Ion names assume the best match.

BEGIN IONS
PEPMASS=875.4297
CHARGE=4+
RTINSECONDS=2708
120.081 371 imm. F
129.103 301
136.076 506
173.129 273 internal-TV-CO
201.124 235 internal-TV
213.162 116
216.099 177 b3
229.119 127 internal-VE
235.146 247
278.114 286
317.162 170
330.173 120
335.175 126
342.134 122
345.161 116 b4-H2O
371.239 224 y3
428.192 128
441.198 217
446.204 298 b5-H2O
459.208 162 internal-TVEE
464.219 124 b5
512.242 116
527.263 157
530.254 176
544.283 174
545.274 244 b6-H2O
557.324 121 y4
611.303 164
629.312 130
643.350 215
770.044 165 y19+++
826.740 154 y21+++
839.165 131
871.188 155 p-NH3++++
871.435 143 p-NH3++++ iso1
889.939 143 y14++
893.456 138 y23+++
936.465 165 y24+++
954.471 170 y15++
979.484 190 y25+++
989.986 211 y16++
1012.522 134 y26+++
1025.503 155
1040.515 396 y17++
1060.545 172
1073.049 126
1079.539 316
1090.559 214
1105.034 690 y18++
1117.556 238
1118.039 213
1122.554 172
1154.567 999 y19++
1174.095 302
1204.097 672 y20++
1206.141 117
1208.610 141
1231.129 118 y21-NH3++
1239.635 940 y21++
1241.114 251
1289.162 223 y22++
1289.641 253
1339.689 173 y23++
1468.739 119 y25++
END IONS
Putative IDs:
1) AGSFTVEETVAVVETAEGEKEIMMM[Oxidation]QKWPVR (0.35)
2) AGSFTVEETVAVVETAEGEKEIMM[Oxidation]MQKWPVR (0.35)
3) AGSFTVEETVAVVETAEGEKEIM[Oxidation]MMQKWPVR (0.25)
From protein: A-type ATP synthase subunit A (atpA, Q6LYE7); Residues: 164-194; Organism: Methanococcus maripaludis

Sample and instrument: Species in the dataset: Nitratidesulfovibrio vulgaris str. Hildenborough and Methanococcus maripaludis S2. The peptides come from proteins digested with trypsin. The spectra come from Orbitrap Exploris 480, and fragmentation was by HCD.